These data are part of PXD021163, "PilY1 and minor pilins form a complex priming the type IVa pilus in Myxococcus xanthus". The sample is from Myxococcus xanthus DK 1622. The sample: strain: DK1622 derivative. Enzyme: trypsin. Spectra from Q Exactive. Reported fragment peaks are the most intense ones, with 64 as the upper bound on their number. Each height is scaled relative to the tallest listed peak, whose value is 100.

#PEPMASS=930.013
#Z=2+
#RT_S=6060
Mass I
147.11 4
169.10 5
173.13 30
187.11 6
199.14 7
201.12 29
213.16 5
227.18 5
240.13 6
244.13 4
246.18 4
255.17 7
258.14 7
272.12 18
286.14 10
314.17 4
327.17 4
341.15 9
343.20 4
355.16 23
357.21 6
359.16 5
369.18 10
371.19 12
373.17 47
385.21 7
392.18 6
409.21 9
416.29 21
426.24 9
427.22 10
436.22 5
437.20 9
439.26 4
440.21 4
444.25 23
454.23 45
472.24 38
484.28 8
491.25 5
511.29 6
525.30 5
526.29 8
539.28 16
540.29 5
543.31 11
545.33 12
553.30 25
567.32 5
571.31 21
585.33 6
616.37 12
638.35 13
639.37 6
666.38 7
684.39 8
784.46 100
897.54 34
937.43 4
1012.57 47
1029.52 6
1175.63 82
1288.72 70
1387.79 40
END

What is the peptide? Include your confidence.
SLGDVVLYDIPAAEGLVK (99%)

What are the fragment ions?
147.11 = y1, 246.18 = y2, 416.29 = y4, 545.33 = y5, 616.37 = y6, 784.46 = y8, 897.54 = y9, 1012.57 = y10, 1175.63 = y11, 1288.72 = y12, 1387.79 = y13, 201.12 = b2, 258.14 = b3, 373.17 = b4, 472.24 = b5, 571.31 = b6, 684.39 = b7, 240.13 = b3-H2O, 355.16 = b4-H2O, 454.23 = b5-H2O, 553.30 = b6-H2O, 666.38 = b7-H2O, 173.13 = a2, 444.25 = a5, 543.31 = a6, 169.10 = internal PA, 199.14 = internal VV, 213.16 = internal VL, 272.12 = internal GDV, 286.14 = internal LGD, 314.17 = internal DVV, 369.18 = internal PAAE, 371.19 = internal GDVV, 385.21 = internal LGDV, 392.18 = internal LYD, 491.25 = internal VLYD, 539.28 = internal PAAEGL

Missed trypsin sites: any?
There are none.